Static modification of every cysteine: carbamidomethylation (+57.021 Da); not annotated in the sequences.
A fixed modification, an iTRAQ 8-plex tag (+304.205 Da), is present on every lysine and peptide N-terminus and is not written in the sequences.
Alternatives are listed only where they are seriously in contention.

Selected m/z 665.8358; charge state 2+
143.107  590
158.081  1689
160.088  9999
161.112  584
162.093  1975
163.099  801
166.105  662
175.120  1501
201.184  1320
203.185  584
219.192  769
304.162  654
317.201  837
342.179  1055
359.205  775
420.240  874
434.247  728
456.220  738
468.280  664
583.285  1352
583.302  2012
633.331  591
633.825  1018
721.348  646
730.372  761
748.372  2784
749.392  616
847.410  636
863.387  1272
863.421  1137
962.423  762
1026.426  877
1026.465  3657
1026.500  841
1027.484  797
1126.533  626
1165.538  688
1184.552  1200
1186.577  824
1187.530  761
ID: YDFQNPSR [99%]
Formula: C52[13C]7H87N16[15N]O18
Calculated mass: 1329.6620 Da
Precursor error: -3.7 ppm
Bond coverage: 5 of 7
Organism: Mus musculus
Stretches of unproven order: Q4-N5, P6-S7
Peak identities: 175.120 -> y1, 342.179 -> y3-NH3, 359.205 -> y3, 456.220 -> y4-NH3, 468.280 -> b1, 583.302 -> b2, 730.372 -> b3, 748.372 -> y6, 863.387 -> y7

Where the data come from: The sample derives from Mus musculus. Sample details: material: cultured fibroblast cells; time: 24 h treatment; medium: DMEM with 10% fetal bovine serum; mixed in run: normal NIH-3T3 and Ras-transformed NIH-3T3 cells treated with vehicle (DMSO), geldanamycin, PU-H71 or pochoxime A. The digestion used trypsin. Tandem mass spectra were obtained on TripleTOF 5600.